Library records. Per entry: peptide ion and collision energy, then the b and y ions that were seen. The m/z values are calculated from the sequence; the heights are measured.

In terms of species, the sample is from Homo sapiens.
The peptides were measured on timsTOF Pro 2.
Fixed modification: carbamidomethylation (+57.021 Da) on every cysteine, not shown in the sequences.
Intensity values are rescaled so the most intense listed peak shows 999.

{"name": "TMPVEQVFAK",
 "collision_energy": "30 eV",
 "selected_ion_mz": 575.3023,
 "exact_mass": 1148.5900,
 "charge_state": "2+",
 "mz": [233.095, 365.218, 464.287, 592.345, 721.388, 820.456, 917.509, 932.455, 1003.492],
 "y": [538, 909, 512, 320, 717, 589, 999, 128, 333],
 "label": ["b2", "y3", "y4", "y5", "y6", "y7", "y8", "b8", "b9"]}

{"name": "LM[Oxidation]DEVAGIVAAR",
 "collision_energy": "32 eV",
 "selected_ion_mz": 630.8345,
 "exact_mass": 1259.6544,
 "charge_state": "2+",
 "mz": [246.156, 261.127, 317.193, 376.154, 416.262, 505.196, 529.346, 586.367, 604.265, 657.404, 675.302, 732.323, 756.473, 845.407, 885.515, 944.476, 1000.542, 1015.513, 1147.578],
 "y": [256, 193, 246, 183, 206, 360, 193, 753, 707, 943, 216, 213, 557, 134, 350, 183, 999, 160, 72],
 "label": ["y2", "b2", "y3", "b3", "y4", "b4", "y5", "y6", "b5", "y7", "b6", "b7", "y8", "b8", "y9", "b9", "y10", "b10", "y11"]}

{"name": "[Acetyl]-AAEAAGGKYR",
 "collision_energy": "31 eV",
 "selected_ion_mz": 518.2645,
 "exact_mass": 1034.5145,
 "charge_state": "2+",
 "mz": [314.135, 338.182, 385.172, 456.209, 466.277, 513.230, 523.299, 580.320, 651.357, 722.394, 851.437, 861.410, 922.474],
 "y": [158, 73, 122, 125, 129, 130, 124, 500, 790, 999, 167, 85, 153],
 "label": ["b3", "y2", "b4", "b5", "y3", "b6", "y4", "y5", "y6", "y7", "y8", "b9", "y9"]}

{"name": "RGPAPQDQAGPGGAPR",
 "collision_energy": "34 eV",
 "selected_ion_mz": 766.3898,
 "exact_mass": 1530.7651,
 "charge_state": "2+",
 "mz": [272.172, 722.358, 810.422, 921.454, 925.449, 1260.608, 1318.650],
 "y": [840, 999, 646, 317, 731, 743, 560],
 "label": ["y2", "b7", "y9", "b9", "y10", "b14", "y14"]}

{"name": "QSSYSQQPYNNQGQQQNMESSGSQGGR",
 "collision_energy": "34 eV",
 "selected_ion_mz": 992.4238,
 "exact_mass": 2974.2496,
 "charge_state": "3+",
 "mz": [289.162, 417.220, 432.694, 466.193, 504.252, 553.225, 561.274, 619.265, 648.306, 681.284, 683.294, 735.338, 747.323, 775.834, 809.342, 839.864, 864.381, 896.885, 906.395, 953.906, 995.421, 1035.438, 1069.458, 1083.964, 1109.464, 1147.994, 1183.501, 1237.523, 1255.539, 1297.544, 1365.581, 1425.603],
 "y": [382, 460, 399, 471, 67, 505, 314, 550, 129, 438, 449, 438, 174, 539, 999, 208, 185, 213, 152, 668, 326, 337, 292, 959, 354, 219, 241, 140, 292, 281, 56, 219],
 "label": ["y3", "y4", "y9²⁺", "b4", "y5", "b5", "y6", "y12²⁺", "y7", "b6", "y13²⁺", "y8", "y14²⁺", "y15²⁺", "b7", "y16²⁺", "y9", "y17²⁺", "b8", "y18²⁺", "y10", "y19²⁺", "b9", "y20²⁺", "y11", "y21²⁺", "b10", "y12", "y23²⁺", "b11", "y13", "b12"]}

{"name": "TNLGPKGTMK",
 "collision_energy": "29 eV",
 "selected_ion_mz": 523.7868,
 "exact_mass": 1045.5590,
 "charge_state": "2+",
 "mz": [216.098, 278.153, 329.182, 379.201, 386.203, 436.222, 564.317, 611.351, 661.370, 668.373, 718.392, 769.420, 831.476, 900.461, 945.519],
 "y": [98, 102, 97, 60, 126, 63, 52, 65, 197, 71, 999, 180, 520, 136, 93],
 "label": ["b2", "y2", "b3", "y3", "b4", "y4", "y5", "b6", "y6", "b7", "y7", "b8", "y8", "b9", "y9"]}

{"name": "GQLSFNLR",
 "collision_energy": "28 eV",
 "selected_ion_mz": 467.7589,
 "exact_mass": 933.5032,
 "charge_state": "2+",
 "mz": [288.203, 299.171, 386.203, 402.246, 549.314, 636.346, 647.315, 749.430],
 "y": [43, 87, 47, 115, 334, 999, 43, 362],
 "label": ["y2", "b3", "b4", "y3", "y4", "y5", "b6", "y6"]}

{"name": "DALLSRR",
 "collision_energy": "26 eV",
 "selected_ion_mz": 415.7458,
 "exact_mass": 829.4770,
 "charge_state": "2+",
 "mz": [300.155, 331.220, 413.239, 418.252, 500.271, 531.336, 644.420, 656.373, 715.457],
 "y": [415, 543, 479, 508, 152, 999, 333, 409, 292],
 "label": ["b3", "y2", "b4", "y3", "b5", "y4", "y5", "b6", "y6"]}

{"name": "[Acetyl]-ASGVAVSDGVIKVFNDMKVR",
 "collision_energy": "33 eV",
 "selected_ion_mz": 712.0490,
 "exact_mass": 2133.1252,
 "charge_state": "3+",
 "mz": [258.108, 357.177, 428.214, 527.282, 533.323, 568.816, 614.314, 625.358, 648.350, 674.892, 703.403, 760.916, 762.393, 786.363, 804.432, 853.967, 885.431, 889.485, 909.461, 939.019, 967.530, 980.514, 1008.530, 1011.046, 1136.625, 1225.679, 1249.708],
 "y": [394, 369, 236, 101, 142, 102, 43, 141, 21, 54, 182, 100, 105, 112, 672, 488, 64, 999, 137, 209, 80, 35, 144, 149, 93, 68, 113],
 "label": ["b3", "b4", "b5", "b6", "y4", "y9²⁺", "b7", "y10²⁺", "y5", "y11²⁺", "y12²⁺", "y13²⁺", "y6", "b9", "y14²⁺", "y15²⁺", "b10", "y16²⁺", "y7", "y17²⁺", "y18²⁺", "b19²⁺", "y8", "y19²⁺", "y9", "b13", "y10"]}

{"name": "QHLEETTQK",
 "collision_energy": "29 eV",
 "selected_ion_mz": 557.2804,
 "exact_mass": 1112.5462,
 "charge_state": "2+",
 "mz": [266.125, 376.219, 379.209, 477.267, 606.309, 735.352, 839.389, 848.436, 967.448, 985.495],
 "y": [868, 776, 631, 880, 592, 552, 539, 999, 473, 539],
 "label": ["b2", "y3", "b3", "y4", "y5", "y6", "b7", "y7", "b8", "y8"]}